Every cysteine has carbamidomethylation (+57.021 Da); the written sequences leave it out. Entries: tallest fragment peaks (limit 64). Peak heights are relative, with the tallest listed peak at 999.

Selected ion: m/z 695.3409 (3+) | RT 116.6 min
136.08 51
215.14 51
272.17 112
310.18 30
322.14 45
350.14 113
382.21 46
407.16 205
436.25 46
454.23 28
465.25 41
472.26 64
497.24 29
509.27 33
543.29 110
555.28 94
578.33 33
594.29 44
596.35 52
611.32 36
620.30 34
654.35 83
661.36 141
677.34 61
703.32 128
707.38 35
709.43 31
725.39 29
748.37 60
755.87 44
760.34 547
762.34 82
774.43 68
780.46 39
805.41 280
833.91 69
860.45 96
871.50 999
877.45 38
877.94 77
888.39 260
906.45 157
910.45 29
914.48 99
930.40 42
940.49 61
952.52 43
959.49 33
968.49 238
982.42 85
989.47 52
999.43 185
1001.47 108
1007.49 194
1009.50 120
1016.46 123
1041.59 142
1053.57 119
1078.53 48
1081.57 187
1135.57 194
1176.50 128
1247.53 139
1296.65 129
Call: GAPGLNTLLACQQGCAAEPR [99%]
Elemental formula: C85H142N28O29S2
Calculated monoisotopic mass: 2082.9939 Da
Cleavages seen: 11 of 19
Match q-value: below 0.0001
Protein match: Microneme protein MIC17B (BN1205_058415, V5BN10)
Measured neutral mass: 2083.001 Da
Peak assignments:
- 272.17: y2 +PR
- 472.26: y4 +AE
- 543.29: y5 +A
- 703.32: y6 +C
- 760.34: y7 +G
- 888.39: y8 +Q
- 1016.46: y9 +Q
- 1176.50: y10 +C
- 1247.53: y11 +A
- 620.30: y17(3+)
- 611.32: b7
- 999.43: y9-NH3
- 594.29: b7-NH3
- 707.38: b8-NH3
- 382.21: PGLN internal

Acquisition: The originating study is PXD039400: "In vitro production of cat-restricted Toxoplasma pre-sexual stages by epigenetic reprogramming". Species in the dataset: Homo sapiens and Toxoplasma gondii RH. Sample conditions: strain: RH AP2XII-1 mAID / AP2XI-2 mAID; material: infected human foreskin fibroblast cells; genotype: AP2XII-1 and AP2XI-2 conditional double knockdown (auxin-inducible degron); treatment: indole-3-acetic acid (AP2 depletion); time: 48 h; medium: DMEM with 10% fetal bovine serum. The protein sample was treated with trypsin for digestion. Source instrument: Q Exactive HF.